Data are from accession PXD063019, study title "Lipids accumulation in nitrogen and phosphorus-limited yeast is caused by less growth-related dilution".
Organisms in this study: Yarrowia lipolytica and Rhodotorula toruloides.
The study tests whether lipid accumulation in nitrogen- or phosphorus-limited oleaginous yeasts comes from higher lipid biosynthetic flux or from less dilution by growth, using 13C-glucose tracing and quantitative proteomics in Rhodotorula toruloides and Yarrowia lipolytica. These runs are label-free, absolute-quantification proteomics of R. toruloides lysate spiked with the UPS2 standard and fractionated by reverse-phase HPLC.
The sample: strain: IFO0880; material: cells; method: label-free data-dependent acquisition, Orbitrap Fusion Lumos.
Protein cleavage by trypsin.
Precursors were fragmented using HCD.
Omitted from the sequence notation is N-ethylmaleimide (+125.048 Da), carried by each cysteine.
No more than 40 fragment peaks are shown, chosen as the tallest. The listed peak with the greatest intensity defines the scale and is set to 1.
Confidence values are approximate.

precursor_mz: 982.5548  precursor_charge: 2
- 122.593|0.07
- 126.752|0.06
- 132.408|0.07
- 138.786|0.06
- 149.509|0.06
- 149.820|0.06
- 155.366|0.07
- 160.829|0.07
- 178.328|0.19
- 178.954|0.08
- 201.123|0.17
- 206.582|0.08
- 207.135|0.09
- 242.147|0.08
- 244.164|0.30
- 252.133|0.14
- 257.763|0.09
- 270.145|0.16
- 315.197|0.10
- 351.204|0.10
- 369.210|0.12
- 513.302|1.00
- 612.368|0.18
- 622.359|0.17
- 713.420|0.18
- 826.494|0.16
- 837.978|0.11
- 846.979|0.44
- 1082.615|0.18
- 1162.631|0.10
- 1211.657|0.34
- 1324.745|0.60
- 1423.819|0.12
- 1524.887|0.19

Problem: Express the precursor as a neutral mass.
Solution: Result 1963.095 Da; calc: (m/z − 1.00728) × 2.

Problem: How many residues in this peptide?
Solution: 19 residues long.

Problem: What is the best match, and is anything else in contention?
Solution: SLAPATVLEQQLTVPTAPK
Assignment confidence: 99%
Competing matches: nothing close

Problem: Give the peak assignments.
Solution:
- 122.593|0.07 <?>
- 126.752|0.06 <?>
- 132.408|0.07 <?>
- 138.786|0.06 <?>
- 149.509|0.06 <?>
- 149.820|0.06 <?>
- 155.366|0.07 <?>
- 160.829|0.07 <?>
- 178.328|0.19 <?>
- 178.954|0.08 <?>
- 201.123|0.17 <b2>
- 206.582|0.08 <?>
- 207.135|0.09 <?>
- 242.147|0.08 <internal-QL>
- 244.164|0.30 <y2>
- 252.133|0.14 <internal-PAT-18>
- 257.763|0.09 <?>
- 270.145|0.16 <internal-PAT>
- 315.197|0.10 <y3>
- 351.204|0.10 <b4-18>
- 369.210|0.12 <b4>
- 513.302|1.00 <y5>
- 612.368|0.18 <y6>
- 622.359|0.17 <b7-18>
- 713.420|0.18 <y7>
- 826.494|0.16 <y8>
- 837.978|0.11 <y16-18^2+>
- 846.979|0.44 <y16^2+>
- 1082.615|0.18 <y10>
- 1162.631|0.10 <?>
- 1211.657|0.34 <y11>
- 1324.745|0.60 <y12>
- 1423.819|0.12 <y13>
- 1524.887|0.19 <?>

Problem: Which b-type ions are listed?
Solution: b2 and b4.

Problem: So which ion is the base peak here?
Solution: m/z 513.302 corresponds to y5, i.e. the last 5 residues (PTAPK), charge 1+.

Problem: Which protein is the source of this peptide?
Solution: Uncharacterized protein (FGENESH: predicted gene_17.148, A0A0K3CP77, Rhodotorula toruloides), residues 70 to 88.

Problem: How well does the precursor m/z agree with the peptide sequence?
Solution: Expected m/z 982.5568; deviation -2.0 ppm.